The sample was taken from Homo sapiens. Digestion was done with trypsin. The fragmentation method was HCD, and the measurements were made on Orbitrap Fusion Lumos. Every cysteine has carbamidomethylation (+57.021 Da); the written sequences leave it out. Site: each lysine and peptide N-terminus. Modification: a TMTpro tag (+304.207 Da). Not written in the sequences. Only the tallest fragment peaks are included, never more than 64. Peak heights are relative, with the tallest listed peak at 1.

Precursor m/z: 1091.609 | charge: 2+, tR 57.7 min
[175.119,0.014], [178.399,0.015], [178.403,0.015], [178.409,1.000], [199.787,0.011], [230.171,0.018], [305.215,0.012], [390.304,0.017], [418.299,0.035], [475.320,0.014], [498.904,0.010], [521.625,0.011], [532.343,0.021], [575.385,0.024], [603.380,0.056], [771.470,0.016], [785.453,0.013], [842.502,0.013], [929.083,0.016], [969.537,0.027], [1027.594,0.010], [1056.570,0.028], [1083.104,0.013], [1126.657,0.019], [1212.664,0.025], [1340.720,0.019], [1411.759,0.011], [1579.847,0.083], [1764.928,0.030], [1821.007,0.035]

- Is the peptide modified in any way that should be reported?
  None to report.

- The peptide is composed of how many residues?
  Residue count: 20.

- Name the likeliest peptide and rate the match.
  LGGAPAAQGVSPSPSAILER
Assignment confidence: almost certain
Close rivals: nothing close

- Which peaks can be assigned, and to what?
  175.119: y1
785.453: y7
969.537: y9
1056.570: y10
1212.664: y12
1340.720: y13
1411.759: y14
1579.847: y16
1764.928: y19
418.299: b1
475.320: b2
532.343: b3
603.380: b4
771.470: b6
842.502: b7
1027.594: b9
1126.657: b10
390.304: a1
575.385: a4
1083.104: parent-NH3²⁺
305.215: tag ion

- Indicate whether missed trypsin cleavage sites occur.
  There are none.

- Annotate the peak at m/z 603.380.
  m/z 603.380 = b4; the first 4 residues (LGGA), charge 1+.